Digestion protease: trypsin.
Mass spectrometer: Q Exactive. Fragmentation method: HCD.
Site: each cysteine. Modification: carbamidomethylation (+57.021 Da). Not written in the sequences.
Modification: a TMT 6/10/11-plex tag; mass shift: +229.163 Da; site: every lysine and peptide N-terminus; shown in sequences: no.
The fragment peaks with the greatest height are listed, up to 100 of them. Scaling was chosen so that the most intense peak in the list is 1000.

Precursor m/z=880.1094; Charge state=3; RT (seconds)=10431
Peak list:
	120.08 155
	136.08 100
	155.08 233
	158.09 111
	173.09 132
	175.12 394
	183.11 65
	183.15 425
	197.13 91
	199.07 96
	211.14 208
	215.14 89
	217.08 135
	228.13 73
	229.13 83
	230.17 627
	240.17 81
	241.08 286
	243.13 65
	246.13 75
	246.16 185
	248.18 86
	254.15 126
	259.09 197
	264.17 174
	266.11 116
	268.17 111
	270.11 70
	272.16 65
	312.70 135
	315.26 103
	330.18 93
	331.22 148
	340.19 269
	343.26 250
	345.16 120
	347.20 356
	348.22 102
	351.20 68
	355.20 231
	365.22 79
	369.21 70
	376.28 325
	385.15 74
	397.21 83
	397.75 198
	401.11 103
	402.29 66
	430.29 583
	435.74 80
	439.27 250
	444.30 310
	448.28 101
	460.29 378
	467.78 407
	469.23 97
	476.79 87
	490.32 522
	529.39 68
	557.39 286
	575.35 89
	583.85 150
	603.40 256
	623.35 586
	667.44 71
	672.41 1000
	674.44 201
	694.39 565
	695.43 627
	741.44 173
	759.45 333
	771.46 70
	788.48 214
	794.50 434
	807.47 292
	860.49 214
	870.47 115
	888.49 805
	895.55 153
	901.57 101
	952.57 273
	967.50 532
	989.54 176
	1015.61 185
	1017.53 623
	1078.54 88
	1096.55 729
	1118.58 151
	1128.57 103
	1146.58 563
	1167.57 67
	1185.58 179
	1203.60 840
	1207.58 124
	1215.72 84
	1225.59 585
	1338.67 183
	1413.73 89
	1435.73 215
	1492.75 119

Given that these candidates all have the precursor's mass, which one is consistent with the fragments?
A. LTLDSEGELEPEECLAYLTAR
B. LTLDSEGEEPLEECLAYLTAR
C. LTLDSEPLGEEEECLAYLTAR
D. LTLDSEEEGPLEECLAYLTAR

D.

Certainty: 99%
Fragment ions: y1 at 175.12; y2 at 246.16; y3 at 347.20; y4 at 460.29; y5 at 623.35; y6 at 694.39; y7 at 807.47; y8 at 967.50; y9 at 1096.55; y10 at 1225.59; y11 at 1338.67; y12 at 1435.73; y13 at 1492.75; b1 at 343.26; b2 at 444.30; b3 at 557.39; b4 at 672.41; b5 at 759.45; b6 at 888.49; b7 at 1017.53; b8 at 1146.58; b9 at 1203.60; b11 at 1413.73; y1-17 at 158.09; y2-17 at 229.13; y3-17 at 330.18; y9-18 at 1078.54; y10-18 at 1207.58; b5-18 at 741.44; b6-18 at 870.47; b8-18 at 1128.57; b9-18 at 1185.58; a1 at 315.26; a3 at 529.39; a6 at 860.49; a7 at 989.54; a8 at 1118.58; internal GP at 155.08; internal TA at 173.09; internal PL-28 at 183.15; internal TL-18 at 197.13; internal SE-18 at 199.07; internal PL at 211.14; internal TL at 215.14; internal SE at 217.08; internal EE-18 at 241.08; internal LE at 243.13; internal EE at 259.09; internal GPL at 268.17; internal PLE at 340.19; internal CLA at 345.16; internal EGPL at 397.21; internal PLEE at 469.23; immonium Y at 136.08; tag ion at 230.17